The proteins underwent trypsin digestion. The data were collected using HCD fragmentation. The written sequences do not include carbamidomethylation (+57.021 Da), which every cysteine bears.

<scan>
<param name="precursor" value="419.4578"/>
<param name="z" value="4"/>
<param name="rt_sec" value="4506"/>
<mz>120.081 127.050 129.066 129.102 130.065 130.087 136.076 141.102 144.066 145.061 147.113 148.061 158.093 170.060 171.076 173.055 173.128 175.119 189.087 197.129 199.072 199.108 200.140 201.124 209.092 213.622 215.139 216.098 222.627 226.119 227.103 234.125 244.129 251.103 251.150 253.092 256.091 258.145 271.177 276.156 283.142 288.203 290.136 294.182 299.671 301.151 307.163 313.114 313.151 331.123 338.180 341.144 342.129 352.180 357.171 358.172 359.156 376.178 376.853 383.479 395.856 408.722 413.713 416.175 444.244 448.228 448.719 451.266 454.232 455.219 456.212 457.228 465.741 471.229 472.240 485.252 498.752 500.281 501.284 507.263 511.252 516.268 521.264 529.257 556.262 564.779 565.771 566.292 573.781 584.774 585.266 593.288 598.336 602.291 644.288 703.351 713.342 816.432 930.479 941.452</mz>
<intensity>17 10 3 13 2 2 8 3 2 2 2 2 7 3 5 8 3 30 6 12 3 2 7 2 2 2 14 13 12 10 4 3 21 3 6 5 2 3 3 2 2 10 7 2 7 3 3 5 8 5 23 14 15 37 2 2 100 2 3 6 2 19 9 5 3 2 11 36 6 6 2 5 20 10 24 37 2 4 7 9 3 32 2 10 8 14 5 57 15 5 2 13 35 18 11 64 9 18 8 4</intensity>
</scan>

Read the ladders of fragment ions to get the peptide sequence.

The 4+ precursor ion, m/z 419.4578, has neutral mass 1673.802 Da.

y fragments, read from the C-terminus, starting with one water and one proton (19.018):
y1 175.119: +156.101 = R
y2 288.203: +113.084 = L/I
y3 451.266: +163.063 = Y
y4 566.292: +115.026 = D
y5 703.351: +137.059 = H
y6 816.432: +113.081 = L/I
y7 930.479: +114.047 = N
Mass difference, last y ion to MH+: 744.33 = an unassigned stretch

Stepping through the b ions from the N-terminus, beginning from a proton (1.007):
b2 244.129: +243.122 = a gap, perhaps D + K, or R + S
b3 359.156: +115.027 = D
b4 472.240: +113.084 = L/I
b5 529.257: +57.017 = G
b6 644.288: +115.031 = D

Across the two ladders, b 644.288 to the complement of y 930.479: 101.05 = T

The steps fix {243.122}DLGDTNLHDYLR, where a mass stands for residues that they leave open. L = Leu or Ile.

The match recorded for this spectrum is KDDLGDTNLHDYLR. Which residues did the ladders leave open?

Gap 243.122 -> KD (243.122)
Its calculated mass is 1673.801 Da, and the precursor gives 1673.802.

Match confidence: 0.99
Peak assignments: Y immonium 136.076 | int. GD-CO 145.061 | y_1-NH3+ 158.093 | b_3-H2O++ 171.076 | int. GD 173.055 | y_1+ 175.119 | int. TN 216.098 | b_2-H2O+ 226.119 | b_2-NH3+ 227.103 | b_2+ 244.129 | int. LH 251.150 | int. HD 253.092 | y_2-NH3+ 271.177 | y_2+ 288.203 | int. DTN-H2O 313.114 | int. DTN 331.123 | b_3-H2O+ 341.144 | b_3-NH3+ 342.129 | y_5++ 352.180 | b_3+ 359.156 | y_6++ 408.722 | a_4+ 444.244 | y_3+ 451.266 | b_4-H2O+ 454.232 | y_7-NH3++ 457.228 | y_7++ 465.741 | b_4+ 472.240 | y_8-H2O++ 507.263 | b_5-H2O+ 511.252 | y_8++ 516.268 | b_5+ 529.257 | y_9-H2O++ 564.779 | y_4+ 566.292 | y_9++ 573.781 | y_10-H2O++ 593.288 | y_10++ 602.291 | b_6+ 644.288 | y_5+ 703.351 | y_6+ 816.432 | y_7+ 930.479